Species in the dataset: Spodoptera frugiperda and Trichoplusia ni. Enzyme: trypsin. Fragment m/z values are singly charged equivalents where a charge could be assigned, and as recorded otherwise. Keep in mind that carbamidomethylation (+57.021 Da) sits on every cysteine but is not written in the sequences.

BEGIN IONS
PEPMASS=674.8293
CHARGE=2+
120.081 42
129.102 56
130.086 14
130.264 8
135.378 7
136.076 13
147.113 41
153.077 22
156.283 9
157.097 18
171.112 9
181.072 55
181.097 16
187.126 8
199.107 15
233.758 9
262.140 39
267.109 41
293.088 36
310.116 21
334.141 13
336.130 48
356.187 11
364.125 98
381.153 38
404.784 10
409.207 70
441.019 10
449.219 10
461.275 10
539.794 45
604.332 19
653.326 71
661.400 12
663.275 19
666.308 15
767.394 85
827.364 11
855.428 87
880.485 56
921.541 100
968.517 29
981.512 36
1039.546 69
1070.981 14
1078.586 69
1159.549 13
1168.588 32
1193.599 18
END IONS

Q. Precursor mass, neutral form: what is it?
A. Neutral mass: 1347.644 Da; formula: (m/z − 1.00728) × 2.

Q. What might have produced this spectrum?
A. (carb)-HEALGEFIFDK
Assignment confidence: good, 90%

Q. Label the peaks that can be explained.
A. F immonium 120.081; y1-H2O 129.102; y1-NH3 130.086; y1 147.113; a1 153.077; b1 181.072; y2 262.140; b2 310.116; internal GEF 334.141; b3 381.153; y3 409.207; b7 827.364; y7 855.428; y8 968.517; y9 1039.546; y10 1168.588

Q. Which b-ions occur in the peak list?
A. b1, b2, b3 and b7.

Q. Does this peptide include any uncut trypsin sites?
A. None present.

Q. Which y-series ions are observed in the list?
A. y1, y2, y3, y7, y8, y9 and y10.